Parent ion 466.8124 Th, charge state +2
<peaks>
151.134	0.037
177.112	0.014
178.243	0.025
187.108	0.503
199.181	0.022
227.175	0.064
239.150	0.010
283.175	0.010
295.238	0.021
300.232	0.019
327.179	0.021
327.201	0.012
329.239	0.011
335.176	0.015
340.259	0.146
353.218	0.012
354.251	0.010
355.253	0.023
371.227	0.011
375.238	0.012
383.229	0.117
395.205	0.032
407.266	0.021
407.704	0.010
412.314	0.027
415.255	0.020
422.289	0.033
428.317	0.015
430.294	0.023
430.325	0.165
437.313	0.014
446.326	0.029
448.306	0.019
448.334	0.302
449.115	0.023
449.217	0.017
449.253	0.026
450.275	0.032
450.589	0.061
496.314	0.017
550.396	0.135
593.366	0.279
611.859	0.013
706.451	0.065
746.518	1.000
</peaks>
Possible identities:
1. LLLPLPVPA, probability 99%
Elemental formula: C47H81N9O10
Calculated mass: 931.6106 Da
Matched intensity: 68%
Backbone bonds with an ion: 5 of 8
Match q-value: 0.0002
From protein: Perforin-1 (PRF1, P14222)
Position in protein: 13-21
Organism: Homo sapiens
Order not shown by the fragments: P6-V7, P8-A9
Peak labels: {"746.518": "b7", "187.108": "y2", "593.366": "y6", "340.259": "b3", "550.396": "b5", "383.229": "y4", "706.451": "y7", "227.175": "b2", "199.181": "a2", "407.266": "int(PLPV)", "496.314": "y5", "437.313": "b4"}

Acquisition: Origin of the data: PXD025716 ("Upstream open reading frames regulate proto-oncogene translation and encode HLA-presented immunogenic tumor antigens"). The biological material was derived from Homo sapiens. Experimental condition: material: CD34-enriched hematopoietic progenitor cells from mobilized blood; clinical group: benign (no hematological malignancy); extract: HLA class I peptides (W6/32 immunoaffinity); method: nano-LC-MS/MS, Orbitrap Fusion Lumos, CID, positive. The workflow contained no protease digestion step. The method of fragmentation was CID.